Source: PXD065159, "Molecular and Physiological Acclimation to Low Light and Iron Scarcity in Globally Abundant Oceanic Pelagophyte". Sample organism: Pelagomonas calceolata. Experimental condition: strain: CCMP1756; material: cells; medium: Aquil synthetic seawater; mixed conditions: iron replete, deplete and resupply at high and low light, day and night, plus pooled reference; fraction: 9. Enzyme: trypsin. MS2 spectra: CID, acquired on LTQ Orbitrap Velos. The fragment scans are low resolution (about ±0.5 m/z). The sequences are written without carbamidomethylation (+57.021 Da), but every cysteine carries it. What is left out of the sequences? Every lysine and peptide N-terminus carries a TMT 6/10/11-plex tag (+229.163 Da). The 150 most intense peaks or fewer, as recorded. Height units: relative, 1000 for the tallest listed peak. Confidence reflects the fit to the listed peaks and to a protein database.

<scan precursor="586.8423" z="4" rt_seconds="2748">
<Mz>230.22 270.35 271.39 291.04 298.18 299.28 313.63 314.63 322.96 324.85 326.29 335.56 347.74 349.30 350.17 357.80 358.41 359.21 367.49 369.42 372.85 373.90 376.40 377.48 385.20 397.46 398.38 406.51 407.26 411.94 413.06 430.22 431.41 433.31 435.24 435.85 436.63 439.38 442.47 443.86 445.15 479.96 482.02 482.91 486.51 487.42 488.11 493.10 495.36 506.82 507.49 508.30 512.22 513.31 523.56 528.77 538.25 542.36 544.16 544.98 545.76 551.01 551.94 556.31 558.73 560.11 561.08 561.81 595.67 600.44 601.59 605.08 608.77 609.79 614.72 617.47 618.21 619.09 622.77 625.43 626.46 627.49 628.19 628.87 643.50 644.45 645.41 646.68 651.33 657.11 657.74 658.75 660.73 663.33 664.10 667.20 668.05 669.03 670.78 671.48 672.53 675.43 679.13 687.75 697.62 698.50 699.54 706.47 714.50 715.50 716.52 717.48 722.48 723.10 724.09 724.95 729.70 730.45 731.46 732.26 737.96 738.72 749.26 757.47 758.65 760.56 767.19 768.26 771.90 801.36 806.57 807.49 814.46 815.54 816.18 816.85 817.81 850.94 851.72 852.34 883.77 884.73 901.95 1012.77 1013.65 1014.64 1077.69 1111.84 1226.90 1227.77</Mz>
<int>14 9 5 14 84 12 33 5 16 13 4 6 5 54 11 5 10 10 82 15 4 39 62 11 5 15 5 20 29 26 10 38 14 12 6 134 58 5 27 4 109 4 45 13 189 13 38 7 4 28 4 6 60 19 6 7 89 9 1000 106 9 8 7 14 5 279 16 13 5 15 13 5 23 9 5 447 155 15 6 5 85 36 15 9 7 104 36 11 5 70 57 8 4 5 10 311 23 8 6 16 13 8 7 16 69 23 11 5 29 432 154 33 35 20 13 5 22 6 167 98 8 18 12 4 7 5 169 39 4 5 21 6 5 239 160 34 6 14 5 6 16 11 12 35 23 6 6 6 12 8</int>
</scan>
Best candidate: EAITAPAEVDFTHKK
Reliability: near certain
Modified residues: only the fixed ones | Theoretical neutral mass: 2343.3407 Da | Explained intensity: 64% | Cleavages seen: 12 of 14 | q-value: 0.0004 | From protein: Elongation factor G, mitochondrial (PCAL00307_LOCUS8119, A0A7S4E6M3) | Location: 535-549 | Precursor neutral mass: 2343.340 Da | Order taken from the database: E1-A2, I3-T4
Fragment matches:
mz,ion
367.49,y2++
376.40,y1
377.48,y1 13C
430.22,b2
431.41,b2 13C
435.85,y3++
442.47,b7++
445.15,y7+++
486.51,y4++
506.82,b8++
544.16,y10+++
560.11,y5++
617.47,y6++
626.46,b4-H2O
627.49,b4-H2O 13C
644.45,b4
645.41,b4 13C
667.20,y7++
715.50,b5
716.52,b5 13C
722.48,y8-H2O++
731.46,y8++
767.19,y9++
815.54,y10++
1012.77,b8
1013.65,b8 13C